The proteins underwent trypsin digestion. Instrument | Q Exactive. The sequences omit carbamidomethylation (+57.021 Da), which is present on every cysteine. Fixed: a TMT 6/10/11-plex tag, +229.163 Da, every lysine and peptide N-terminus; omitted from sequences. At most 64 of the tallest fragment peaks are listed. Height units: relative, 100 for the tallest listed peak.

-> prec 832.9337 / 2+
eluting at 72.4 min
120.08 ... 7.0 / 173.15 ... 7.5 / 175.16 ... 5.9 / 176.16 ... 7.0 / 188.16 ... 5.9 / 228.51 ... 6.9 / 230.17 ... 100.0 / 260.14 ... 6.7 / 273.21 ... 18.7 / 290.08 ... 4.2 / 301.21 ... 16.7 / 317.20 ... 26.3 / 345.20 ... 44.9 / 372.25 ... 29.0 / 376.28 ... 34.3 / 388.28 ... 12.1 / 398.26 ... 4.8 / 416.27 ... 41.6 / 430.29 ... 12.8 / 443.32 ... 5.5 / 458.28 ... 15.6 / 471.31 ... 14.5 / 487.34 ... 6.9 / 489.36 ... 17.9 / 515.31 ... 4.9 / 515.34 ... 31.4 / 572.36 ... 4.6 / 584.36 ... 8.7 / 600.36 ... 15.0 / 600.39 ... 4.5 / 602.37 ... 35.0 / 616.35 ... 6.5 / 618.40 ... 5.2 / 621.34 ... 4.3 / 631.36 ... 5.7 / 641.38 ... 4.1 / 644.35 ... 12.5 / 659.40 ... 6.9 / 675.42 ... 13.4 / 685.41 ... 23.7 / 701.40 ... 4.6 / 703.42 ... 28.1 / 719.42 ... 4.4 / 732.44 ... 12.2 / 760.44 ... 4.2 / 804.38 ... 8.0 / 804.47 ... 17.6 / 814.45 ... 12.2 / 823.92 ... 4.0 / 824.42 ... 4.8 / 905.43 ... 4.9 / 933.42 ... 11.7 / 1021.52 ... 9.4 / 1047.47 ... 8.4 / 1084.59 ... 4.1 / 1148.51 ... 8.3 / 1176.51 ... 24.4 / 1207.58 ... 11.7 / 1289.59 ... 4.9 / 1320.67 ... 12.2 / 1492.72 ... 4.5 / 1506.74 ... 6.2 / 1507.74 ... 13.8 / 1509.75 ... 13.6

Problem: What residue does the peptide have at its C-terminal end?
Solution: Lysine (K)

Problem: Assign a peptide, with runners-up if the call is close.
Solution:
#1 DIGECENEIK (near certain)

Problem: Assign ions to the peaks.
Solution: tag ion at 230.17, a1+ at 317.20, b1+ at 345.20, y1+ at 376.28, a2+ at 430.29, b2+ at 458.28, y2+ at 489.36, b3+ at 515.31, y3-H2O+ at 600.39, a4+ at 616.35, y3+ at 618.40, b4+ at 644.35, y4+ at 732.44, b5+ at 804.38, prec-H2O++ at 823.92, prec-NH3++ at 824.42, a6+ at 905.43, b6+ at 933.42, y6+ at 1021.52, b7+ at 1047.47, a8+ at 1148.51, b8+ at 1176.51, y8+ at 1207.58, b9+ at 1289.59, y9+ at 1320.67

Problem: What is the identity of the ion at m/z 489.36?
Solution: The peak at m/z 489.36 comes from y2+, that is, the last 2 residues (IK), charge 1+.

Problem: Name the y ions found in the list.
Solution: y1, y2, y3, y4, y6, y8 and y9.